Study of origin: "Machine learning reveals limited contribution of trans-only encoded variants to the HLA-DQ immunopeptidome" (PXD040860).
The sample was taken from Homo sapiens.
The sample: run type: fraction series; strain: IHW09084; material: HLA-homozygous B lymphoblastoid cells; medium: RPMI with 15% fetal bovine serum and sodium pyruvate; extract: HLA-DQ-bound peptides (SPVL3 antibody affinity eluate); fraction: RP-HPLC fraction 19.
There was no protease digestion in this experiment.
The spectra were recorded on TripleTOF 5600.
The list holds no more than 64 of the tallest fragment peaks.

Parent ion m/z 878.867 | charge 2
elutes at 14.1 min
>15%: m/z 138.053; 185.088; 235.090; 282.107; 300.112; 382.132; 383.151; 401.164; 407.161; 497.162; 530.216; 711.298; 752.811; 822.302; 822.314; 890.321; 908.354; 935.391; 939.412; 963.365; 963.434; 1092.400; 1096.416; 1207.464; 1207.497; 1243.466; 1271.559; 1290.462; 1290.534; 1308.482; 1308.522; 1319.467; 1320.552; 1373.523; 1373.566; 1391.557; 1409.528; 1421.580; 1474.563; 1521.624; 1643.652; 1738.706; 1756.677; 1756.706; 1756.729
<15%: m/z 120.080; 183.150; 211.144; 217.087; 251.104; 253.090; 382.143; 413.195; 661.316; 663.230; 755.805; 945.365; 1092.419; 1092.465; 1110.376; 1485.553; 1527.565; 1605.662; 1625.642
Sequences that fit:
1. IPSDTFYDHEDTTTD (confidence 99%)
PTMs: none | Share of listed intensity explained: 32% | Backbone bonds with an ion: 9 of 14 | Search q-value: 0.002 | From protein: Dystroglycan 1 (DAG1, Q14118) | Location: 518-532 | Observed mass: 1755.719 Da
Ions assigned: 1756.706 p; 752.811 b13-H2O++; 382.132 internal DHE; 1643.652 y14; 235.090 y2; 1096.416 y9; 822.314 y14++; 939.412 b8; 1421.580 b12; 1320.552 b11; 711.298 b12++; 497.162 internal DHED; 401.164 internal PSDT; 1243.466 y10; 1605.662 b14-H2O; 183.150 a2; 211.144 b2; 413.195 b4; 1625.642 y14-H2O; 120.080 imm(F); 661.316 b6